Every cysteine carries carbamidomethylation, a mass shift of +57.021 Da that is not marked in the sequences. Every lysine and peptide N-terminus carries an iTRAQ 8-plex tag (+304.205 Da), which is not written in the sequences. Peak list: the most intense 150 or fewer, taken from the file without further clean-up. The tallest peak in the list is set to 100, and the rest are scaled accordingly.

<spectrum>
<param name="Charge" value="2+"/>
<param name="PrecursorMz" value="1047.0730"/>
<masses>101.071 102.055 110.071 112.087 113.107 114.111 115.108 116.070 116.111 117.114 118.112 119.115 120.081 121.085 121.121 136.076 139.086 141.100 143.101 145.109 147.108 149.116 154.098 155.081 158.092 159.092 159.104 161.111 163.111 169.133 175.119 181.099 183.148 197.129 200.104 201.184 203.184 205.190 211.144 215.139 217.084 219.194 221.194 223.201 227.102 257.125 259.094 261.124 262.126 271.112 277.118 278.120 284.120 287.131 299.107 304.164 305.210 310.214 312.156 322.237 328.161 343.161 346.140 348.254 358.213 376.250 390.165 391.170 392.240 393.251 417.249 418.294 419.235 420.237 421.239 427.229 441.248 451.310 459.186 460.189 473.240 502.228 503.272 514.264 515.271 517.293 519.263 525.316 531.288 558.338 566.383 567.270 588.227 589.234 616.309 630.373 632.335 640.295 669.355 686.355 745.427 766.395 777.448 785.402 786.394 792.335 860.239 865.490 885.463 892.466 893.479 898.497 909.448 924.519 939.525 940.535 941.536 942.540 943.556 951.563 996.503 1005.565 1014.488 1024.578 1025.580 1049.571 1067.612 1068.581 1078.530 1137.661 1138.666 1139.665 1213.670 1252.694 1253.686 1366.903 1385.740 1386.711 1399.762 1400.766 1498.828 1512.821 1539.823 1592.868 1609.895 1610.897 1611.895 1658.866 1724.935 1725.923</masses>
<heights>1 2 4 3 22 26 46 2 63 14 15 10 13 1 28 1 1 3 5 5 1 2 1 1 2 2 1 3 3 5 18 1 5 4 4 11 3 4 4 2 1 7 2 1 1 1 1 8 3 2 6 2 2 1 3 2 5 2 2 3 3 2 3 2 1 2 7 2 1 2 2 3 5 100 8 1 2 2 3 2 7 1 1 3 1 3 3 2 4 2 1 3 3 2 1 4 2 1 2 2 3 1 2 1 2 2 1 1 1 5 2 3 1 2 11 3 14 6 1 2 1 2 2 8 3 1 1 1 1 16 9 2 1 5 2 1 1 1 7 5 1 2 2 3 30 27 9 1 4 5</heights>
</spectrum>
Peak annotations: 175.119 y1 +R, 304.164 y2 +E, 417.249 y3 +L, 531.288 y4 +N, 632.335 y5 +T, 745.427 y6 +L, 941.536 y8 +PV, 420.237 b1 +D, 517.293 b2 +P, 630.373 b3 +I, 777.448 b4 +F, 892.466 b5 +D, 1005.565 b6 +L, 158.092 y1-NH3, 287.131 y2-NH3, 514.264 y4-NH3, 924.519 y8-NH3, 1024.578 y9-CH4SO, 1137.661 y10-CH4SO, 1252.694 y11-CH4SO, 1399.762 y12-CH4SO, 1609.895 y14-CH4SO, 1658.866 b12-H2O, 392.240 a1, 310.214 int PVL, 358.213 int PIF, 473.240 int PIFD, 102.055 imm E, 112.087 imm R-NH3, 305.210 cleaved tag, 113.107 tag reporter, 114.111 tag reporter, 115.108 tag reporter, 116.111 tag reporter, 117.114 tag reporter, 118.112 tag reporter, 119.115 tag reporter, 121.121 tag reporter, 421.239 b1 M+1, 515.271 y4-NH3 M+1, 942.540 y8 M+1, 1025.580 y9-CH4SO M+1, 1138.666 y10-CH4SO M+1, 1139.665 y10-CH4SO M+2, 1400.766 y12-CH4SO M+1, 1610.897 y14-CH4SO M+1, 1611.895 y14-CH4SO M+2
Suggested sequence: DPIFDLM(ox)PVLTNLER
Probability: 0.99
Alternative assignments: nothing close
Modified residues: oxidation on M7
Molecular formula: C87[13C]7H153N22[15N]O28S
Precursor mass error: +6.4 ppm
Bonds covered: 13 of 14
Protein: SHSP domain-containing protein (PTTT1_LOCUS29852, A0A8J9X3Q3)
Protein positions: 29-43
Organism: Phaeodactylum tricornutum
Precursor neutral mass: 2092.131 Da
Stretches of unproven order: P8-V9

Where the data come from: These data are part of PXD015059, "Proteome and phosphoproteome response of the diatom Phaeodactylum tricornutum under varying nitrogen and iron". The sample material stems from Phaeodactylum tricornutum. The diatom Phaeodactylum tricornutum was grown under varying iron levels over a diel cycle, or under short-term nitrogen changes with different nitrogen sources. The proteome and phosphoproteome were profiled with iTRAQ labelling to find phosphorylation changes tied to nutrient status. Recorded for this sample: material: cells. Enzyme used for proteolysis: trypsin. Data acquired on LTQ Orbitrap Velos.